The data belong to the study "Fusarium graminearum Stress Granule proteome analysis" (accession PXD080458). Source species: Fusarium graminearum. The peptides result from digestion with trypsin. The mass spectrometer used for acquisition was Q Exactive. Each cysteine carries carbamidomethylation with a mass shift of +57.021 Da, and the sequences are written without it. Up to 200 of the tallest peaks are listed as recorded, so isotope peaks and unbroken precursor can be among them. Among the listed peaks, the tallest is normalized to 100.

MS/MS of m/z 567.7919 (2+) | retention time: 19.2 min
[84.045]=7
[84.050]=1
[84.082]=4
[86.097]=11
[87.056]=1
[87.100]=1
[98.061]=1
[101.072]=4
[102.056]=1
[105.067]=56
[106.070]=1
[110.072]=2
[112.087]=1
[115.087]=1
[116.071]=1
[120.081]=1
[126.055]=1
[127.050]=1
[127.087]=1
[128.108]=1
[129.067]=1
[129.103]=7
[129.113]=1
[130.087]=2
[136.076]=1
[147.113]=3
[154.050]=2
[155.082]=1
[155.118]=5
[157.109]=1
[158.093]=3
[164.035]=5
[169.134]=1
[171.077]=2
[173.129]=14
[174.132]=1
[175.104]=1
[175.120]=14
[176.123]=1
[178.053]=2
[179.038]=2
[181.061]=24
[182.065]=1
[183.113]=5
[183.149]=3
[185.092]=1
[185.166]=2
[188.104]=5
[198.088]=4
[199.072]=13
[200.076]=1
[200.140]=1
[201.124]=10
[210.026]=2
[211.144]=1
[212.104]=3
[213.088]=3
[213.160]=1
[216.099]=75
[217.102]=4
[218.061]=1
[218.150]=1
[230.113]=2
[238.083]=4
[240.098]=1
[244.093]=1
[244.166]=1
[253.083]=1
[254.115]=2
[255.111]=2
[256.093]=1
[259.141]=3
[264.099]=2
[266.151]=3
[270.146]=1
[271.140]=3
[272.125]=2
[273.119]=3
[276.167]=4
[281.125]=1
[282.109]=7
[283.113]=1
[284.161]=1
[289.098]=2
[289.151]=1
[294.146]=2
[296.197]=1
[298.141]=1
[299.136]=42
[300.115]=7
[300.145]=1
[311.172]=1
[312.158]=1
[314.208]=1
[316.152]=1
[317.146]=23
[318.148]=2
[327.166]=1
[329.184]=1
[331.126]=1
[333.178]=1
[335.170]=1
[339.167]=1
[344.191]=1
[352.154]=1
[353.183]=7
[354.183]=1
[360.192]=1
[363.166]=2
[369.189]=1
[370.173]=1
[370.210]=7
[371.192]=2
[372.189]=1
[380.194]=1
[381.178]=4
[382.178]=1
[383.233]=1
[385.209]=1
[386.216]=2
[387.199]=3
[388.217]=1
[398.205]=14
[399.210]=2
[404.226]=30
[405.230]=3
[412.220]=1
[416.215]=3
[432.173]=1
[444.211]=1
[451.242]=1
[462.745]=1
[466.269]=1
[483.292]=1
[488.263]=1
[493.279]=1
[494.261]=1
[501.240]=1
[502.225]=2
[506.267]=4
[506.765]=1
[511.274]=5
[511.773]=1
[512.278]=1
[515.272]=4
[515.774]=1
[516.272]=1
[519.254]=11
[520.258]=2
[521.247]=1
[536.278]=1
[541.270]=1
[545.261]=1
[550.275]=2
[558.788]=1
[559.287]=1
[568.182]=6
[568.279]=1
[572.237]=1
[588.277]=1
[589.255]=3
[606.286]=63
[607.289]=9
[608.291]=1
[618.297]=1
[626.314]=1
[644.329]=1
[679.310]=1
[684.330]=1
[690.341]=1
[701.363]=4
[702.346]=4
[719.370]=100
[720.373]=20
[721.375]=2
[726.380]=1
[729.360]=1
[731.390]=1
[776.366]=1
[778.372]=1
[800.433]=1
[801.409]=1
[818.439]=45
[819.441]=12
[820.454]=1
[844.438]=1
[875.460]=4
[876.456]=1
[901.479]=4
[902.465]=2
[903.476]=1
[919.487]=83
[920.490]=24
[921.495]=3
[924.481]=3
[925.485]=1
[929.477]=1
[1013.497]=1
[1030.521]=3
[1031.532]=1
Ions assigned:
84.05 immonium Q-NH3
86.10 immonium L/I
87.10 immonium L/I isotope
101.07 immonium Q
112.09 immonium R-NH3
129.11 immonium R
157.11 y1-H2O
158.09 y1-NH3
173.13 internal-TV-CO
174.13 internal-TV-CO isotope
175.12 y1
176.12 y1 isotope
183.11 internal-TV-H2O
185.17 internal-VL-CO
188.10 a2
198.09 b2-H2O
199.07 b2-NH3
200.08 b2-NH3 isotope
201.12 internal-TV
212.10 internal-QT-H2O
213.16 internal-VL
216.10 b2
217.10 b2 isotope
230.11 internal-QT
244.09 internal-DQ
259.14 y2-NH3
276.17 y2
289.15 a3
296.20 internal-TVL-H2O
298.14 internal-LSD-H2O
299.14 b3-H2O
311.17 internal-QTV-H2O
314.21 internal-TVL
316.15 internal-LSD
317.15 b3
318.15 b3 isotope
329.18 internal-QTV
331.13 internal-SDQ
360.19 y6^2
386.22 y3-H2O
387.20 y3-NH3
388.22 a4
398.21 b4-H2O
399.21 b4-H2O isotope
404.23 y3
405.23 y3 isotope
416.22 b4
432.17 internal-SDQT
444.21 internal-LSDQ
451.24 y8-H2O^2
501.24 y4-H2O
502.23 y4-NH3
515.27 y9-H2O^2
515.77 y9-H2O^2 isotope
516.27 y9-H2O^2 2nd isotope
519.25 y4
520.26 y4 isotope
558.79 parent-H2O^2
559.29 parent-H2O^2 isotope
588.28 y5-H2O
589.26 y5-NH3
606.29 y5
607.29 y5 isotope
608.29 y5 2nd isotope
701.36 y6-H2O
702.35 y6-NH3
719.37 y6
720.37 y6 isotope
721.38 y6 2nd isotope
800.43 y7-H2O
801.41 y7-NH3
818.44 y7
819.44 y7 isotope
901.48 y8-H2O
902.47 y8-NH3
919.49 y8
920.49 y8 isotope
921.50 y8 2nd isotope
1030.52 y9-NH3
1031.53 y9-NH3 isotope
Rank 1: SQTVLSDQTR, 0.99
Modified residues: none
Formula: C45H79N15O19
Calculated monoisotopic mass: 1133.5677 Da
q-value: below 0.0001
Neutral mass: 1133.569 Da